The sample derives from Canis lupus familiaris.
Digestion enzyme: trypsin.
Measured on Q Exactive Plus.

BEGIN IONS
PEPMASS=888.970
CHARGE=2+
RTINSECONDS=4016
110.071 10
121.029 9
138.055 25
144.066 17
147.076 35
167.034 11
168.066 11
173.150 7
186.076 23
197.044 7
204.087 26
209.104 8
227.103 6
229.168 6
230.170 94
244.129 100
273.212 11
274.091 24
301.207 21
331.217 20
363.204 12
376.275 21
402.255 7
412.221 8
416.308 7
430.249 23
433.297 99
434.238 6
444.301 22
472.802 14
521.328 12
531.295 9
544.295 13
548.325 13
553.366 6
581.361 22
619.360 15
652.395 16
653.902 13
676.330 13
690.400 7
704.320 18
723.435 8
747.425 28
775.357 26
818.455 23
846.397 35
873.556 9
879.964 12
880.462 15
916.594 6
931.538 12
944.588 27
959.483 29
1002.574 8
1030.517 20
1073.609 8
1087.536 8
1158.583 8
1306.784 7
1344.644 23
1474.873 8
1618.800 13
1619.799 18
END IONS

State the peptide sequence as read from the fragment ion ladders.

Precursor m/z 888.970 at 2+ works out to 1775.925 Da neutral mass.

Take water plus a proton (19.018) as the start and read the y series from the C-terminus:
y1 376.275: +357.257 = K(+229.16)
y2 433.297: +57.022 = G
y3 548.325: +115.028 = perhaps D
y4 619.360: +71.035 = A
y5 690.400: +71.040 = A
y6 747.425: +57.025 = G
y7 818.455: +71.030 = A
y8 931.538: +113.083 = L/I
y9 1002.574: +71.036 = A
y10 1073.609: +71.035 = A
Intact peptide (MH+) less the final y ion: 703.32 = an open gap

Reading from the N-terminal end, the b series starts at a proton (1.007):
b1 301.207: +300.200 = A with the terminal +229.16
b2 430.249: +129.042 = E
b3 544.295: +114.046 = N
b4 704.320: +160.025 = C(+57.02)
b5 775.357: +71.037 = A
b6 846.397: +71.040 = A
b7 959.483: +113.086 = L/I
b8 1030.517: +71.034 = A
b9 1087.536: +57.019 = G
b10 1158.583: +71.047 = A
b 1344.644: +186.061 = a gap (could be W, or A + D, or E + G, in either order)
Last b ion to MH+ minus water: 414.28 = a gap (could be G + K(+229.16), in either order)

Reading, N- to C-terminus: (tmt)-AENC(cam)AALAGAA[115.028]GK(tmt) (unresolved stretches are given as masses). Mass does not tell L from I, so L stands for either.

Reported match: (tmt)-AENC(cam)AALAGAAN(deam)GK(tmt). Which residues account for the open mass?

115.028 = N(deam) (calculated 115.027)
The whole peptide comes to 1775.924 Da, against 1775.925 measured.

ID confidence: high
Assignments: intact tag at 230.170, a1 at 273.212, b1 at 301.207, y1 at 376.275, a2 at 402.255, b2 at 430.249, y2 at 433.297, y3-NH3 at 531.295, b3 at 544.295, y3 at 548.325, y4 at 619.360, a4 at 676.330, y5 at 690.400, b4 at 704.320, y6 at 747.425, b5 at 775.357, y7 at 818.455, b6 at 846.397, parent-H2O 2+ at 879.964, parent-NH3 2+ at 880.462, y8 at 931.538, b7 at 959.483, y9 at 1002.574, b8 at 1030.517, y10 at 1073.609, b9 at 1087.536, b10 at 1158.583, b12 at 1344.644